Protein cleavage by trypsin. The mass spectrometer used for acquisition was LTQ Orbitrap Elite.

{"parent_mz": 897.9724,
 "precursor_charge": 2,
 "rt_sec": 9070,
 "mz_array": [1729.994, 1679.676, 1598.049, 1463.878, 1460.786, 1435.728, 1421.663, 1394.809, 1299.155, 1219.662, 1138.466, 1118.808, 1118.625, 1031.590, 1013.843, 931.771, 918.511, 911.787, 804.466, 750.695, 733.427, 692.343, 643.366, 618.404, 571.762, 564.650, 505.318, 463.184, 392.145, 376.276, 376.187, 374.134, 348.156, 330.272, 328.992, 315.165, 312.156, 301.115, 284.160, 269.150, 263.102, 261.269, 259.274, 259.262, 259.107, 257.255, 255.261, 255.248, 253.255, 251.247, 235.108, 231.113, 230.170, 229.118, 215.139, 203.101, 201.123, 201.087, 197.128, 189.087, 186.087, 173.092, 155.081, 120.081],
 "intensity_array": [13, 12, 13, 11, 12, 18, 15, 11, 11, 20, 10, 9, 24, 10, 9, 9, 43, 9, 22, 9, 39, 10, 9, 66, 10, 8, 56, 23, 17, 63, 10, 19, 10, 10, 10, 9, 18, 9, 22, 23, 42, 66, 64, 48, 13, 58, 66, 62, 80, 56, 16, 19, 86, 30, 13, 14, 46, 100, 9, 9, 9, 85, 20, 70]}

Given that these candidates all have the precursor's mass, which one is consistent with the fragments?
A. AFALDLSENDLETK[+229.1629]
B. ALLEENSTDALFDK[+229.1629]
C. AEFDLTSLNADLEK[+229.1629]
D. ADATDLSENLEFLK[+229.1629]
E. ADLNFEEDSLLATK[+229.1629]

The answer is C, AEFDLTSLNADLEK[+229.1629]. Totals of matched b and y ions: 1 for A, 1 for B, 12 for C, 1 for D and 1 for E.

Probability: 99%
Matched peaks: [(201.087, "b2"), (230.170, "whole tag"), (173.092, "a2"), (120.081, "imm(F)"), (618.404, "y3"), (376.276, "y1"), (505.318, "y2"), (918.511, "y6"), (733.427, "y4"), (1118.625, "y8"), (463.184, "b4"), (804.466, "y5"), (1219.662, "y9"), (374.134, "int(EFD-H2O)"), (392.145, "int(EFD)"), (376.187, "int(FDL)"), (1031.590, "y7"), (348.156, "b3"), (315.165, "int(SLN)"), (301.115, "int(NAD)")]